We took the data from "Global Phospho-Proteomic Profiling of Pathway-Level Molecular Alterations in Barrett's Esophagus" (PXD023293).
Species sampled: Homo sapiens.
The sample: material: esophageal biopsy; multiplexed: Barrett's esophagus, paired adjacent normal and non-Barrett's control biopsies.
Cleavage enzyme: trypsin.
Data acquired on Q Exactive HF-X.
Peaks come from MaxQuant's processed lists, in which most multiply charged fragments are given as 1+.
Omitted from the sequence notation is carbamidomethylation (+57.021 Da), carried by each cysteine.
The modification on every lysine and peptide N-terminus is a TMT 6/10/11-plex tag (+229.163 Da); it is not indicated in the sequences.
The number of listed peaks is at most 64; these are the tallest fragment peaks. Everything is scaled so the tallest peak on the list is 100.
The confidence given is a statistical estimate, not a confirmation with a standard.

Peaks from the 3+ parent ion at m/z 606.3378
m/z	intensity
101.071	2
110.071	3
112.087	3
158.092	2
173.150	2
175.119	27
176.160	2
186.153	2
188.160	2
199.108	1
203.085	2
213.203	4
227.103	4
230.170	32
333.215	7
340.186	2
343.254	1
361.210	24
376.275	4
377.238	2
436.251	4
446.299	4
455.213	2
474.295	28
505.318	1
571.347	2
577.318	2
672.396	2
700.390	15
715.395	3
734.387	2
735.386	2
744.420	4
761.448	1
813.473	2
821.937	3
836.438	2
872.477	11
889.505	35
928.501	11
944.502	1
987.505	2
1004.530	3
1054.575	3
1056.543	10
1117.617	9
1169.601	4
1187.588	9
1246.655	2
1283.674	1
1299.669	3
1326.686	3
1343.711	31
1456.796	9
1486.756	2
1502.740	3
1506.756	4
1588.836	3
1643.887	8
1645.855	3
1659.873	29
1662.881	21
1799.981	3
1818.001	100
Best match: MLPEIDQNKDR (99%)
Modified residues: only the fixed ones
Chemical formula: C72[13C]8H135N19[15N]2O24S
Monoisotopic mass: 1815.9919 Da
Share of listed intensity explained: 54%
Bonds covered: 8 of 10
From protein: Eukaryotic translation initiation factor 4 gamma 2 (EIF4G2, P78344)
Protein positions: 704-714
Neutral mass: 1815.992 Da
Ion assignments:
101.071	2	imm Q
110.071	3	unknown
112.087	3	imm R-NH3
158.092	2	y(1)-NH3+
173.150	2	unknown
175.119	27	y(1)+
176.160	2	unknown
186.153	2	unknown
188.160	2	unknown
199.108	1	PE-CO internal
203.085	2	unknown
213.203	4	unknown
227.103	4	PE internal
230.170	32	tag ion
333.215	7	a(1)+
340.186	2	LPE internal
343.254	1	unknown
361.210	24	b(1)+
376.275	4	unknown
377.238	2	unknown
436.251	4	y(5)-H2O++
446.299	4	a(2)+
455.213	2	PEID internal
474.295	28	b(2)+
505.318	1	unknown
571.347	2	b(3)+
577.318	2	unknown
672.396	2	a(4)+
700.390	15	b(4)+
715.395	3	DQNK internal
734.387	2	unknown
735.386	2	unknown
744.420	4	y(4)-NH3+
761.448	1	y(4)+
813.473	2	b(5)+
821.937	3	unknown
836.438	2	unknown
872.477	11	y(5)-NH3+
889.505	35	y(5)+
928.501	11	b(6)+
944.502	1	unknown
987.505	2	y(6)-NH3+
1004.530	3	y(6)+
1054.575	3	unknown
1056.543	10	unknown
1117.617	9	y(7)+
1169.601	4	unknown
1187.588	9	unknown
1246.655	2	y(8)+
1283.674	1	unknown
1299.669	3	unknown
1326.686	3	y(9)-NH3+
1343.711	31	y(9)+
1456.796	9	y(10)+
1486.756	2	unknown
1502.740	3	unknown
1506.756	4	unknown
1588.836	3	unknown
1643.887	8	unknown
1645.855	3	unknown
1659.873	29	unknown
1662.881	21	unknown
1799.981	3	unknown
1818.001	100	unknown